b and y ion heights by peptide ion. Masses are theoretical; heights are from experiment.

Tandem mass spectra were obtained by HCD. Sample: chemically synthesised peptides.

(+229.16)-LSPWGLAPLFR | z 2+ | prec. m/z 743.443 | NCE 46
343.254 | 1.000 b1
175.119 | 0.970 y1
430.286 | 0.790 b2
770.440 | 0.660 b5
532.324 | 0.360 y4
883.524 | 0.190 b6
322.187 | 0.180 y2
773.467 | 0.160 y7
1056.599 | 0.160 y9
603.361 | 0.140 y5
713.418 | 0.140 b4
954.561 | 0.090 b7
1143.631 | 0.090 y10
959.546 | 0.080 y8
716.445 | 0.050 y6
435.271 | 0.040 y3
527.339 | 0.030 b3
1311.766 | 0.020 b10

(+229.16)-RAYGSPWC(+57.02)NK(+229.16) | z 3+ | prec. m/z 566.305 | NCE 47
650.349 | 1.000 y3
490.319 | 0.850 y2
376.276 | 0.780 y1
382.716 | 0.350 b5++
193.639 | 0.280 b1++
386.271 | 0.270 b1
431.243 | 0.270 b6++
764.425 | 0.230 b5
339.200 | 0.200 b4++
677.393 | 0.180 b4
836.429 | 0.180 y4
229.158 | 0.140 b2++
620.372 | 0.100 b3
524.282 | 0.080 b7++
457.308 | 0.060 b2
861.478 | 0.060 b6
310.690 | 0.050 b3++
933.481 | 0.040 y5

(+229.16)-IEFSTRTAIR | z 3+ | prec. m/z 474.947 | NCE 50
175.119 | 1.000 y1
472.297 | 0.830 b2
343.254 | 0.600 b1
460.288 | 0.260 y4
359.240 | 0.160 y3
619.365 | 0.150 b3
288.203 | 0.100 y2
706.397 | 0.070 b4
482.277 | 0.050 b6++
807.445 | 0.030 b5
1064.594 | 0.030 b7
476.272 | 0.020 y8++
532.801 | 0.020 b7++
951.537 | 0.020 y8
308.698 | 0.010 y5++

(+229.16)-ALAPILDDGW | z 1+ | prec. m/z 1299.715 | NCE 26
1038.603 | 1.000 b8
485.328 | 0.990 b3
923.576 | 0.610 b7
815.393 | 0.500 y7
695.465 | 0.430 b5
808.549 | 0.330 b6
414.291 | 0.260 b2
1095.625 | 0.190 b9
886.430 | 0.150 y8
301.207 | 0.100 b1
999.515 | 0.070 y9
582.381 | 0.060 b4
605.257 | 0.050 y5